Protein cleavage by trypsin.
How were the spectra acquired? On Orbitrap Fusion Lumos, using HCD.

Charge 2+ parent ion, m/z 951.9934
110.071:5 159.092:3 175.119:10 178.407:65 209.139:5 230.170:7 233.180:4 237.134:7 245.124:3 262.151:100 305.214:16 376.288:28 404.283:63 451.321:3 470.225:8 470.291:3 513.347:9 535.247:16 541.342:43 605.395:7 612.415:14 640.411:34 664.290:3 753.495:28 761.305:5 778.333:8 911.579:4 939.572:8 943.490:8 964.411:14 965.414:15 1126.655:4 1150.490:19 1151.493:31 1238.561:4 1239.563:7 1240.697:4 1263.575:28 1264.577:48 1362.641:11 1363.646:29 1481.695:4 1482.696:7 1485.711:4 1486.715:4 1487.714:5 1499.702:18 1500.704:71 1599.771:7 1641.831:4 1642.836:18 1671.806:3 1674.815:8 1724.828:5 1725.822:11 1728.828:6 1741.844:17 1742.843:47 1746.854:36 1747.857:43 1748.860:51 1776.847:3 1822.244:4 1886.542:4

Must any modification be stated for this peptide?
Yes, report a TMTpro tag on the N-terminus.

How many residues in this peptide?
It has 13 residues.

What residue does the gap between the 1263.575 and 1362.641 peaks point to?
Gap: 99.066 | Match: valine (V) | Residue mass: 99.068

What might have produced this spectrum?
- (tmtpro)-VHVLWWNESADSR (near certain, 99%)

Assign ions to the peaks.
y1	175.12
y2	262.15
y5	535.25
y6	664.29
y7	778.33
y8	964.41
y9	1150.49
y10	1263.58
y11	1362.64
y12	1499.70
b1	404.28
b2	541.34
b3	640.41
b4	753.50
b5	939.57
b11	1641.83
y2-NH3	245.12
y7-NH3	761.31
y12-H2O	1481.70
a1	376.29
a2	513.35
a3	612.42
a5	911.58
internal HV-CO	209.14
internal HV	237.13
immonium H	110.07
immonium W	159.09
whole tag	305.21
y8 isotope	965.41
y12-H2O isotope	1482.70

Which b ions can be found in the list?
b1, b2, b3, b4, b5 and b11.

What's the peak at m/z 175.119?
The peak at m/z 175.119 is the ion y1, which here means the last residue (R), charge 1+.